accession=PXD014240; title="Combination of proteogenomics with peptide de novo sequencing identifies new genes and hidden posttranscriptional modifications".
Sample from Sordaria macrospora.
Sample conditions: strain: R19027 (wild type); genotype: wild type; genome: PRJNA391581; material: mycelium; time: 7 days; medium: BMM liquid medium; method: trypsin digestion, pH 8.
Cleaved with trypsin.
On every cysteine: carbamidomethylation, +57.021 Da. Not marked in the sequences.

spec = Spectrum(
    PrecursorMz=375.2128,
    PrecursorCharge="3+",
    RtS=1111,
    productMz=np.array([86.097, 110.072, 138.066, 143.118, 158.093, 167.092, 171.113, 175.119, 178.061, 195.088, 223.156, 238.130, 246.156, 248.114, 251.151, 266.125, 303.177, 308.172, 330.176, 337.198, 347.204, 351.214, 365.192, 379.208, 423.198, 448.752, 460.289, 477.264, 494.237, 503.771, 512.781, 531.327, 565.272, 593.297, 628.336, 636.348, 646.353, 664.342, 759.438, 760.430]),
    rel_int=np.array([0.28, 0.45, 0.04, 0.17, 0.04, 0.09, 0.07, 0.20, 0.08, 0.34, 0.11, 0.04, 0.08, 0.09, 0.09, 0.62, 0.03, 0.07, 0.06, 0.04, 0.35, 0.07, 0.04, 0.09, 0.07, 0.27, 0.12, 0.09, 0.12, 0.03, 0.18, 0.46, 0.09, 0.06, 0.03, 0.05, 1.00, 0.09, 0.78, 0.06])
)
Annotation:
175.119 → y1 +R
246.156 → y2 +A
347.204 → y3 +T
460.289 → y4 +L
531.327 → y5 +A
646.353 → y6 +D
759.438 → y7 +I
448.752 → y8²⁺ +H
477.264 → y9²⁺ +G
512.781 → y10²⁺ +A
171.113 → b2 +VA
365.192 → b4 +GH
664.342 → b7 +IDA
158.093 → y1-NH3
330.176 → y3-NH3
628.336 → y6-H2O
503.771 → y10-H2O²⁺
143.118 → a2
337.198 → a4
636.348 → a7
167.092 → int GH-CO
195.088 → int GH
223.156 → int HI-CO
251.151 → int HI
266.125 → int AGH
308.172 → int GHI
379.208 → int AGHI
423.198 → int GHID
86.097 → immonium L/I
110.072 → immonium H
Ranking: {"VAGHIDALTAR": "high"}
Calculated mass: 1122.6146 Da
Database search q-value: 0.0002
Protein: Vacuolar aminopeptidase 1 (SMACR_04402, A0A8S8ZKZ4)
Neutral mass: 1122.617 Da
Termini: one end was not made by the enzyme
Order not shown by the fragments: none